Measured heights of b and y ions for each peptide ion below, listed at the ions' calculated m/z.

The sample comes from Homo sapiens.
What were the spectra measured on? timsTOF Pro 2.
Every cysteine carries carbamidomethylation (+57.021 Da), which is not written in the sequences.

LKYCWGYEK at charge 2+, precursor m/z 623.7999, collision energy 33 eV
496.240:526 y4;842.350:605 y6;971.444:683 b7;1005.413:710 y7
1133.508:999 y8

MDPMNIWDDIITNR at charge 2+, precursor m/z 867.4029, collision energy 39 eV
247.075:339 b2;289.162:268 y2;344.127:437 b3;390.210:633 y3
475.168:120 b4;503.294:393 y4;589.211:606 b5;616.378:306 y5
702.295:999 b6;731.405:186 y6;846.432:415 y7;888.374:279 b7
1032.511:982 y8;1118.428:197 b9;1145.595:306 y9;1259.638:639 y10
1390.678:246 y11;1487.731:60 y12

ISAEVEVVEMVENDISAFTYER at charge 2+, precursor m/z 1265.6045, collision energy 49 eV
304.162:208 y2;467.225:749 y3;500.271:645 b5;568.273:978 y4
629.314:624 b6;715.341:500 y5;728.383:229 b7;786.378:291 y6
827.451:479 b8;873.410:999 y7;956.494:229 b9;1087.534:229 b10
1186.602:791 b11;1215.564:645 y10;1315.645:958 b12;1344.607:458 y11
1443.675:229 y12;1544.715:645 b14

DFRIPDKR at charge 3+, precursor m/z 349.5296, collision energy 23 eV
303.214:484 y2;392.743:400 y6(2+);418.241:410 y3;419.204:337 b3
515.294:999 y4;532.288:126 b4;629.341:242 b5

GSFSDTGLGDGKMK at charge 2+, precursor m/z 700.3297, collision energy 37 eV
278.153:763 y2;379.161:680 b4;406.248:180 y3;463.270:999 y4
494.188:624 b5;578.297:805 y5;595.236:139 b6;635.318:361 y6
652.257:153 b7;748.402:402 y7;765.341:139 b8;805.424:624 y8
906.471:958 y9;1021.498:555 y10;1108.530:541 y11;1122.506:166 b12
1253.547:347 b13;1255.599:472 y12

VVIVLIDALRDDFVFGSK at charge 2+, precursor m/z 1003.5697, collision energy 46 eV
312.228:999 b3;438.235:919 y4;524.381:480 b5;537.303:400 y5
1092.714:400 b10;1254.648:879 y11;1322.768:440 b12;1369.675:440 y12

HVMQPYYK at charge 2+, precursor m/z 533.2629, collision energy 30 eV
310.176:786 y2;496.234:639 b4;570.292:999 y4;593.286:573 b5
698.351:164 y5;756.350:410 b6;829.391:720 y6;928.460:197 y7

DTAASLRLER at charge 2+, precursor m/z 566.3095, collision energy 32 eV
359.156:999 b4;715.373:605 b7;773.463:263 y6;828.457:263 b8
844.500:368 y7;957.500:973 b9

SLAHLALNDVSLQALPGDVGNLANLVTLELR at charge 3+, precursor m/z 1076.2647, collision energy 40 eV
288.203:270 y2;417.246:607 y3;468.251:918 b9(2+);522.303:135 b5
530.330:338 y4;561.301:554 b11(2+);593.341:567 b6;617.843:310 b12(2+)
631.377:810 y5;681.872:432 b13(2+);706.425:378 b7;717.391:729 b14(2+)
730.446:135 y6;773.933:621 b15(2+);840.968:851 y16(2+);843.530:297 y7
897.510:324 y17(2+);908.484:675 b18(2+);935.495:175 b9;957.573:554 y8
1028.610:149 y9;1034.563:162 b10;1100.092:999 b22(2+);1141.694:135 y10
1192.632:135 b24(2+);1234.679:283 b12;1249.174:675 b25(2+);1298.708:648 b26(2+)
1312.758:149 y12;1362.738:756 b13;1433.775:135 b14;1546.859:607 b15
1583.875:149 y15;1680.928:135 y16

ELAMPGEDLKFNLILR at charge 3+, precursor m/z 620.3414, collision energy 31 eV
243.134:641 b2;288.203:443 y2;314.171:415 b3;452.292:424 y7(2+)
508.834:594 y8(2+);514.371:226 y4;566.348:264 y9(2+);599.286:189 b6
628.414:490 y5;630.869:500 y10(2+);659.380:631 y11(2+);673.326:104 b12(2+)
707.906:999 y12(2+);773.427:443 y13(2+);775.482:990 y6;808.945:481 y14(2+)
865.487:377 y15(2+);903.577:481 y7;1016.661:122 y8;1131.688:198 y9
1317.753:226 y11;1414.805:217 y12

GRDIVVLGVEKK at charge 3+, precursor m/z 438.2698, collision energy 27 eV
275.208:129 y2;329.157:317 b3;404.250:37 y3;442.241:358 b4
503.319:284 y4;541.309:999 b5;560.340:741 y5;640.378:324 b6
673.424:88 y6;772.493:258 y7;810.483:151 b8;909.552:37 b9

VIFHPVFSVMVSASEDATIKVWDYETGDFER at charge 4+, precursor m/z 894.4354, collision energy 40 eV
451.230:634 y3;497.287:378 b4;628.847:999 b11(2+);693.408:244 b6
724.326:548 y6;908.951:292 b17(2+);915.439:122 y15(2+);1016.432:256 y8
1026.577:268 b9;1037.474:378 y17(2+);1129.598:500 b21(2+);1131.459:548 y9
1157.618:317 b10;1160.024:134 y20(2+);1317.538:305 y10;1544.702:305 y12

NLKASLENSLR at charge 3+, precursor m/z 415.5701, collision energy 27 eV
228.134:619 b2;288.203:126 y2;356.229:367 b3;366.206:329 y6(2+)
375.235:746 y3;427.266:354 b4;489.278:999 y4;514.298:607 b5
618.321:341 y5;627.382:266 b6;731.405:316 y6;818.437:266 y7
889.474:278 y8

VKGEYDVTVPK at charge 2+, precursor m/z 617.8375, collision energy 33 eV
244.166:999 y2;285.192:517 b3;343.234:281 y3;414.235:719 b4
444.282:528 y4;543.350:606 y5;577.298:303 b5;658.377:561 y6
692.325:146 b6;892.441:168 b8;950.483:460 y8;991.509:112 b9
1007.504:550 y9